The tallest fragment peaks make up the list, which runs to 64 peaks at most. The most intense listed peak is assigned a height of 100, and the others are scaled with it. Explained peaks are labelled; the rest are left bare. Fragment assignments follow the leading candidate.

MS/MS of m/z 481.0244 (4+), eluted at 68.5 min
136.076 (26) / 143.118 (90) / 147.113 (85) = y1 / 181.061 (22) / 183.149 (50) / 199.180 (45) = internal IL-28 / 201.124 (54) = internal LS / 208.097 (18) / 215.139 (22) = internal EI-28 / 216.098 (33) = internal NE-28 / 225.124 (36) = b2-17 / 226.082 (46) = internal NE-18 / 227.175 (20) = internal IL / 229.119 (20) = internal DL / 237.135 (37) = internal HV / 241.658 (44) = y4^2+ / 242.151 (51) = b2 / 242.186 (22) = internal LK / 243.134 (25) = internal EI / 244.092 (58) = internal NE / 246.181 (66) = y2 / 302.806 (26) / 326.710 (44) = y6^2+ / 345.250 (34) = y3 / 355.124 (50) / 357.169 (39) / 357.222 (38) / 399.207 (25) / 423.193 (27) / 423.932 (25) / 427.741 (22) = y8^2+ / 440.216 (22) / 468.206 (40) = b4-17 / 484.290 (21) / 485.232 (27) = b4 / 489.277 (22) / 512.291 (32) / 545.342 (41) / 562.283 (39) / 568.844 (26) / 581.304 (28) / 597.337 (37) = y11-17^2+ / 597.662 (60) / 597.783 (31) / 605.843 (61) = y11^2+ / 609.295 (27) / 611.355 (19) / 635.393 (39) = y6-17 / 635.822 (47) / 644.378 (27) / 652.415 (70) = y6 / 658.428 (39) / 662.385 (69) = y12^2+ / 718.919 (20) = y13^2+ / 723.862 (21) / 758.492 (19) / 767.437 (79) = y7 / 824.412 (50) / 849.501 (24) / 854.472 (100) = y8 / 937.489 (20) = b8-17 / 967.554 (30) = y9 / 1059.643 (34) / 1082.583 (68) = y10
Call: LQNEILKDLSDGIHVVK
ID confidence: 99%
Alternatives: -
Theoretical neutral mass: 1920.0680 Da
Precursor mass error: +0.2 ppm
Intensity explained: 57%
Cleavages seen: 13 of 16
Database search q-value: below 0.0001
Protein: Cytoskeleton-associated protein 4 (Ckap4, Q8BMK4)
Stretches of unproven order: L1-Q2, N3-E4, G12-I13

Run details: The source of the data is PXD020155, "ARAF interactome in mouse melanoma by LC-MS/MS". The sample material stems from Mus musculus. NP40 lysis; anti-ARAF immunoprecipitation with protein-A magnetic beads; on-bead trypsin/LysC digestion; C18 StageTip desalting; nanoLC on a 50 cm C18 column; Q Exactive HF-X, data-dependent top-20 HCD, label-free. Experimental condition: strain: NRAS-mutated mouse melanoma cells; material: cultured melanoma cells; medium: HAM F-12 with 10% fetal bovine serum; extract: anti-ARAF immunoprecipitation, on-bead tryptic digest. Protease for the digest: trypsin. MS2 spectra: HCD, acquired on Q Exactive HF-X.